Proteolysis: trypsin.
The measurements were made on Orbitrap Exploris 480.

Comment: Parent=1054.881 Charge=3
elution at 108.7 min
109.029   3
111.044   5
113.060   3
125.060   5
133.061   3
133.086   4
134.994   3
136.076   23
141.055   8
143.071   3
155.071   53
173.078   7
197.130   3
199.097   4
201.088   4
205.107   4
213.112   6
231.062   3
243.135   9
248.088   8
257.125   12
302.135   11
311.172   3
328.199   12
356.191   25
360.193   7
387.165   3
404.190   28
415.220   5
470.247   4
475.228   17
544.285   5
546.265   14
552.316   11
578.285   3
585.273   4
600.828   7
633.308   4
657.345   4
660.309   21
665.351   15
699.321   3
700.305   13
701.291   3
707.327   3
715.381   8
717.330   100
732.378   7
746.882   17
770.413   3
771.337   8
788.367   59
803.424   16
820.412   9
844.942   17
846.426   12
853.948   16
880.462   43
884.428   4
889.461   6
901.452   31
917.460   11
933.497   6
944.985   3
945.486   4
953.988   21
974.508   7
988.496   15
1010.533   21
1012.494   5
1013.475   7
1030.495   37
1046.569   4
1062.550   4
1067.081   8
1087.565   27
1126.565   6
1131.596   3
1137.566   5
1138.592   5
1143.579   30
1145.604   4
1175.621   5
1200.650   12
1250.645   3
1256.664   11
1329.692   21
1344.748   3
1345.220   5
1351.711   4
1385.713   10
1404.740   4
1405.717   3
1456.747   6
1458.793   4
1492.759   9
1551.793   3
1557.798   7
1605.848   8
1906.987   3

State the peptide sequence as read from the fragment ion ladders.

The 3+ precursor at m/z 1054.881 corresponds to a neutral mass of 3161.621 Da.

y fragments, read from the C-terminus, starting with one water and one proton (19.018):
y1 133.061: +114.043 = N
y2 248.088: +115.027 = D
y3 404.190: +156.102 = R
y4 475.228: +71.038 = A
y5 546.265: +71.037 = A
y6 660.309: +114.044 = N
y7 717.330: +57.021 = G
y8 788.367: +71.037 = A
y9 901.452: +113.085 = L/I
y10 1030.495: +129.043 = E
y11 1143.579: +113.084 = L/I
y12 1256.664: +113.085 = L/I
y13 1385.713: +129.049 = E
y14 1456.747: +71.034 = A
y15 1557.798: +101.051 = T
Mass difference, last y ion to MH+: 1604.83 = a stretch that the mass alone does not identify

b series, N-terminal end first, starting from the mass of a proton (1.007):
b ion 356.191: +355.184 = a stretch that the mass alone does not identify
b ion 552.316: +196.125 = perhaps P + V (order unknown)
b ion 715.381: +163.065 = Y
b ion 846.426: +131.045 = M
b ion 917.460: +71.034 = A
b ion 988.496: +71.036 = A
b ion 1087.565: +99.069 = V
b ion 1200.650: +113.085 = L/I
b ion 1329.692: +129.042 = E
b ion 1492.759: +163.067 = Y
b ion 1605.848: +113.089 = L/I

These singly charged ions give only part of the sequence: [355.184][196.125]YMAAVLEYLTAELLELAGNAARDN. Mass does not tell L from I, so L stands for either.

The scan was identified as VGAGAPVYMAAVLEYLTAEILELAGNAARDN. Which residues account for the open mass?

355.184 = VGAGA (calculated 355.186)
196.125 = PV (calculated 196.121)
The peptide's calculated mass is 3161.607 Da.

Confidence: 99%
Identified fragments: y1 at 133.061, imm(Y) at 136.076, PV internal at 197.130, AE internal at 201.088, y2-NH3 at 231.062, LE internal at 243.135, y2 at 248.088, NAA internal at 257.125, TAE internal at 302.135, a5 at 328.199, b5 at 356.191, PVY internal at 360.193, y3-NH3 at 387.165, y3 at 404.190, LTAE internal at 415.220, y4 at 475.228, y5 at 546.265, b7 at 552.316, PVYMAA internal at 633.308, y6 at 660.309, y7-H2O at 699.321, y7-NH3 at 700.305, b8 at 715.381, y7 at 717.330, y8-NH3 at 771.337, y8 at 788.367, b9 at 846.426, y9-NH3 at 884.428, a10 at 889.461, y9 at 901.452, b10 at 917.460, b11 at 988.496, y10-H2O at 1012.494, y10-NH3 at 1013.475, y10 at 1030.495, b12 at 1087.565, y11 at 1143.579, b13 at 1200.650, y12 at 1256.664, b14 at 1329.692, y13 at 1385.713, y14 at 1456.747, b15 at 1492.759, y15 at 1557.798, b16 at 1605.848